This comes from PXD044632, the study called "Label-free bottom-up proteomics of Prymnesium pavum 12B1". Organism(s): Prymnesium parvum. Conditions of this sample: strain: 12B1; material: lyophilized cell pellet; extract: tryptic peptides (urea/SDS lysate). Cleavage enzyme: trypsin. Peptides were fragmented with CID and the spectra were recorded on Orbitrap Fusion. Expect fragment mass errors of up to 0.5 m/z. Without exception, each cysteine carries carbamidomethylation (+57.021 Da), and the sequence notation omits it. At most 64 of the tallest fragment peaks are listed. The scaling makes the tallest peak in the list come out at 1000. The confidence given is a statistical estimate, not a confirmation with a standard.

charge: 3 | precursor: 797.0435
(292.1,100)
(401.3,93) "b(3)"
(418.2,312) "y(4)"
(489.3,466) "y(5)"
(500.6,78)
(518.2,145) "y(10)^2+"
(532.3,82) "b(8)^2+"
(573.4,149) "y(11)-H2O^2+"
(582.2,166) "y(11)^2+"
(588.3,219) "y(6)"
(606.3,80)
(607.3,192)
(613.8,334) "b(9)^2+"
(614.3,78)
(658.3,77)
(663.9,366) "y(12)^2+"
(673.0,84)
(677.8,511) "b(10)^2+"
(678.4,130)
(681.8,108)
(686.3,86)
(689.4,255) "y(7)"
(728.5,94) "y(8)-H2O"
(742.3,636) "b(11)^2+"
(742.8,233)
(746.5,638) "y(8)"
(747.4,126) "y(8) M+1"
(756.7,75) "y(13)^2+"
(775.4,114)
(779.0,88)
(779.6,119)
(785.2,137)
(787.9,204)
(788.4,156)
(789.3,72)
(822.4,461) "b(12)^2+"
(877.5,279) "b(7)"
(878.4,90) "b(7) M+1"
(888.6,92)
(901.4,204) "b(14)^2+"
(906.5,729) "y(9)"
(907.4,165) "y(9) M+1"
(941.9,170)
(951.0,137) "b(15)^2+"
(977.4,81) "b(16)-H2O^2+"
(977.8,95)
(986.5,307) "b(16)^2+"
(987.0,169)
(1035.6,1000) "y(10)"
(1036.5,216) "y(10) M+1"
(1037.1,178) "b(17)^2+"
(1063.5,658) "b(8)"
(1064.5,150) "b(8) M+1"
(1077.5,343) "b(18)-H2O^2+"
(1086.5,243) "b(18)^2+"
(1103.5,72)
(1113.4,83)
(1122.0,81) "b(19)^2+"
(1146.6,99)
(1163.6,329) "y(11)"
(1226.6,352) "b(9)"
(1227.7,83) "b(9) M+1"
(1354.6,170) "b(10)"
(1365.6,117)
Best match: IMRPESYWYQECGTVATVAK
Certainty: secure, 99%
PTMs: only the fixed ones
Elemental formula: C106H161N27O32S2
Calculated monoisotopic mass: 2388.1242 Da
Intensity explained: 78%
Backbone bonds with an ion: 14 of 19
From protein: Photosystem I reaction center subunit IV (AB1Y20_011473, A0AB34IG27)
Protein positions: 49-68
Taxon: Prymnesium parvum
Residues the ladder does not order: I1-R3, P4-Y7